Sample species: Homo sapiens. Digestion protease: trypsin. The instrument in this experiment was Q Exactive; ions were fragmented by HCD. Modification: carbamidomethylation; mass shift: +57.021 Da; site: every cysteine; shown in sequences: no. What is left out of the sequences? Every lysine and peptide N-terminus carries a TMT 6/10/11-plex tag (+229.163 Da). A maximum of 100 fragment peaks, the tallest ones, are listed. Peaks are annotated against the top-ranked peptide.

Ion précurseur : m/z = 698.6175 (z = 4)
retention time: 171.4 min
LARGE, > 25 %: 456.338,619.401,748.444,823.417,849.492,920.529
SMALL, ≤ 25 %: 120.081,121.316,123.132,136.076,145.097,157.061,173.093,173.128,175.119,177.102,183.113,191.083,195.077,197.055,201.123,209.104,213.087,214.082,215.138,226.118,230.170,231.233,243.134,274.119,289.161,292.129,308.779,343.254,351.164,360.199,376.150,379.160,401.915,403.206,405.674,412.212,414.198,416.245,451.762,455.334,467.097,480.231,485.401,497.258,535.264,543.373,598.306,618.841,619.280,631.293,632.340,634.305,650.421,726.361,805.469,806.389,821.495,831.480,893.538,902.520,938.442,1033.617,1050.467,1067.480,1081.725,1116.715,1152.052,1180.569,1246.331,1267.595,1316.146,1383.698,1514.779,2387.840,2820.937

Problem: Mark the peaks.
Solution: 175.12 y1 | 289.16 y2 | 360.20 y3 | 497.26 y4 | 598.31 y5 | 726.36 y6 | 823.42 y7 | 412.21 y7^2+ | 938.44 y8 | 1067.48 y9 | 1180.57 y10 | 1267.60 y11 | 634.31 y11^2+ | 343.25 b1 | 456.34 b2 | 619.40 b3 | 748.44 b4 | 849.49 b5 | 920.53 b6 | 1033.62 b7 | 480.23 y4-17 | 806.39 y7-17 | 403.21 y7-18^2+ | 1050.47 y9-17 | 831.48 b5-18 | 902.52 b6-18 | 821.50 a5 | 145.10 int(TA-28) | 173.09 int(TA) | 173.13 int(LS-28) | 183.11 int(LS-18) | 201.12 int(LS) | 209.10 int(HA) | 213.09 int(DP) | 215.14 int(LE-28) | 226.12 int(PQ) | 243.13 int(LE) | 274.12 int(SGF-18) | 292.13 int(SGF) | 379.16 int(SSGF) | 535.26 int(PQTHA) | 120.08 immonium F | 136.08 immonium Y | 230.17 intact tag

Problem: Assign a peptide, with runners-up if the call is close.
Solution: LLYETALLSSGFSLEDPQTHANR
Confidence: near certain, 99%

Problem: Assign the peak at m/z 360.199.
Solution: The peak at m/z 360.199 comes from y3, that is, the last 3 residues (ANR), charge 1+.

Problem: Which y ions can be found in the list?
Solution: y1, y2, y3, y4, y5, y6, y7, y8, y9, y10 and y11.

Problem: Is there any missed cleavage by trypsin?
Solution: None were missed.

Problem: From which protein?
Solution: Heat shock protein HSP 90-alpha (HSP90AA1, P07900), residues 665 to 687.